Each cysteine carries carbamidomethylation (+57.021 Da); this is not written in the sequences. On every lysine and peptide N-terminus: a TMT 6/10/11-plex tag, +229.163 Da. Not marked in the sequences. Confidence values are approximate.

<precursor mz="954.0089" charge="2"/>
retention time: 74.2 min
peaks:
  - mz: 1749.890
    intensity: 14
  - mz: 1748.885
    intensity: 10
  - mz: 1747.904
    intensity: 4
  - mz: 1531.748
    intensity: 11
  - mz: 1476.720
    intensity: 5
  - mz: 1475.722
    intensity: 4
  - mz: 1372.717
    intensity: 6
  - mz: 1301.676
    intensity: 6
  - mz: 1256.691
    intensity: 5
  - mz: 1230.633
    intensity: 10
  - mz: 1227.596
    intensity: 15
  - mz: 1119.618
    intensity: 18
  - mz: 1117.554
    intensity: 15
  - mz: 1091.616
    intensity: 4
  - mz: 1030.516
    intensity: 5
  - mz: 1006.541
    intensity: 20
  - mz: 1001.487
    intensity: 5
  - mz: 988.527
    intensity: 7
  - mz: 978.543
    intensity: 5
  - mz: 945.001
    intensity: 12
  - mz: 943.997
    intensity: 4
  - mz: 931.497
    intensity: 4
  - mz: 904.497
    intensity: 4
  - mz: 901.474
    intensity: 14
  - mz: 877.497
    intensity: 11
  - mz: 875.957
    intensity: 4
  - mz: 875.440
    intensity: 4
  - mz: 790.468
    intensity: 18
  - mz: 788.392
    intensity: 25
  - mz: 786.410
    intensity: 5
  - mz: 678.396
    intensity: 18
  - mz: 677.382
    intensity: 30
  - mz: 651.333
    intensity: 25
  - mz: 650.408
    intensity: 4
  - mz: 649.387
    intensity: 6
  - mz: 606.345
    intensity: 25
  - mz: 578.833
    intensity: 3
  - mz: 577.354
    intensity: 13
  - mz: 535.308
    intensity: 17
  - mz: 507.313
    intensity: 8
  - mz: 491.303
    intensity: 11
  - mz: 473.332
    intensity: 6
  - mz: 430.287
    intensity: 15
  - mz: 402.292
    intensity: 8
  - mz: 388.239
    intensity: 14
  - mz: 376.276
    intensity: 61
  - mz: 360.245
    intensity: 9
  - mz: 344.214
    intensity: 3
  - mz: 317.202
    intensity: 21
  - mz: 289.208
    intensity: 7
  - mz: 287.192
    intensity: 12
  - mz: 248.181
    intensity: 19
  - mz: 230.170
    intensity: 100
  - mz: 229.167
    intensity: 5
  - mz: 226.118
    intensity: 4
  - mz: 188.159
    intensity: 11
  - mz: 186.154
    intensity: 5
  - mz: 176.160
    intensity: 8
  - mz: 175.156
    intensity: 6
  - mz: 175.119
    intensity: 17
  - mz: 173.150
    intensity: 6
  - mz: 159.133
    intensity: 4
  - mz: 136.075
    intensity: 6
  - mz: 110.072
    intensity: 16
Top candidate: GTFAALSELHCDK 0.99
PTMs: only the fixed ones
Calculated monoisotopic mass: 1906.0024 Da
Mass error: +0.4 ppm
Order not fixed by the main ion series: none
What each peak is: y1 376.276, y2 491.303, y3 651.333, y4 788.392, y5 901.474, y6 1030.516, y7 1117.554, y8 1230.633, y9 1301.676, y10 1372.717, b1 287.192, b2 388.239, b3 535.308, b4 606.345, b5 677.382, b6 790.468, b7 877.497, b8 1006.541, b9 1119.618, b10 1256.691, b12 1531.748, b8-H2O 988.527, a2 360.245, a3 507.313, a5 649.387, a8 978.543, p-H2O++ 945.001, Imm-H 110.072, tag ion 230.170

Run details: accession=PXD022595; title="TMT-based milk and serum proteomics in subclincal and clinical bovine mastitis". Origin (species): Bos taurus. Recorded for this sample: material: serum. Digestion of the proteins employed trypsin. Source instrument: Q Exactive.